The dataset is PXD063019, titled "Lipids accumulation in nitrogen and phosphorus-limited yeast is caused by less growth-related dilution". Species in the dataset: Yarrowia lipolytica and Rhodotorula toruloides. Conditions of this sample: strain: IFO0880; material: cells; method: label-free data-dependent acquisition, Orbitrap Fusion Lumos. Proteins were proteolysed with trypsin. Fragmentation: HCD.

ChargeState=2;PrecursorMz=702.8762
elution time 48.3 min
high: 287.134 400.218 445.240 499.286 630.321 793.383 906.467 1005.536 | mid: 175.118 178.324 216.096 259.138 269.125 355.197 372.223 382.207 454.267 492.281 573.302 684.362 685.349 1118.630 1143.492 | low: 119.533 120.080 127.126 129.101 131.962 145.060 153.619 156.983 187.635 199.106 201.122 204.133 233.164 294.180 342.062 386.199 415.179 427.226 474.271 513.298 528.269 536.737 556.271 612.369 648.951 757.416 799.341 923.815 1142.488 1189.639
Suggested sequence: SGAALVIYGQPGSGK (99%)
Mods: none
Share of listed intensity explained: 73%
Bond coverage: 10 of 14
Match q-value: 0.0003
Neutral mass: 1403.738 Da
Residues whose order the peaks leave open: S1-G2, P11-S13, G14-K15
Ions assigned:
ion	m/z
y5	445.240
y9	906.467
y10	1005.536
y8	793.383
y7	630.321
b5	400.218
b4	287.134
b6	499.286
b3	216.096
y11	1118.630
a5	372.223
b4-H2O	269.125
b5-H2O	382.207
a4	259.138
y6	573.302
b7	612.369
y6-NH3	556.271
y5-H2O	427.226
y12	1189.639
b2	145.060
y2	204.133
b8-H2O	757.416
y1-H2O	129.101